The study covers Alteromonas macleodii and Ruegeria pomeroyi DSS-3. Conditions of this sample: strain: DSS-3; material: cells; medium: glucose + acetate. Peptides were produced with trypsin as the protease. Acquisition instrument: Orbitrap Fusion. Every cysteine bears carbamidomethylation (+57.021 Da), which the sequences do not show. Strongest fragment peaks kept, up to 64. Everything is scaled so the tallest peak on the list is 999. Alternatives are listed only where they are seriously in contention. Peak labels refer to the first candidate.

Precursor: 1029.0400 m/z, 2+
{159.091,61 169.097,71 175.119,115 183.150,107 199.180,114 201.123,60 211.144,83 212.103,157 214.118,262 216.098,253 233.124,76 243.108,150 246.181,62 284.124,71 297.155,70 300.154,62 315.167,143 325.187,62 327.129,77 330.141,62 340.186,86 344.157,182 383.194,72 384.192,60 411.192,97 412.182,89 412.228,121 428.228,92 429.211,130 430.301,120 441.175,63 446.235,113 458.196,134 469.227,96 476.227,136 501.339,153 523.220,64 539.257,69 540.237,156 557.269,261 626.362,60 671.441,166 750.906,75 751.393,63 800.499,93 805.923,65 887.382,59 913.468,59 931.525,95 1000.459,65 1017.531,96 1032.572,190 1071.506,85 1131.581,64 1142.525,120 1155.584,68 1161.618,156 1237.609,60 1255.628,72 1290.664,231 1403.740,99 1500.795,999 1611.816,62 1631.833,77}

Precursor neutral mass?
2056.065 Da, where the mass equals 2 times (m/z − 1.00728).

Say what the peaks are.
246.181: y2 +VK
430.301: y4 +AL
501.339: y5 +A
671.441: y7 +GL
800.499: y8 +E
931.525: y9 +M
1032.572: y10 +T
1161.618: y11 +E
1290.664: y12 +E
1403.740: y13 +I
1500.795: y14 +P
750.906: y14 2+
214.118: b2 +VN
315.167: b3 +T
429.211: b4 +N
557.269: b5 +Q
1611.816: y15-NH3
805.923: y15-H2O 2+
913.468: y17-H2O 2+
297.155: b3-H2O
411.192: b4-H2O
412.182: b4-NH3
539.257: b5-H2O
540.237: b5-NH3
183.150: internal PI-CO
211.144: internal PI
216.098: internal NT
243.108: internal NQ
300.154: internal EGL
330.141: internal NTN
340.186: internal PIE
344.157: internal TNQ
458.196: internal NTNQ
469.227: internal PIEE

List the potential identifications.
VNTNQPIEETMEGLAALVK - 90%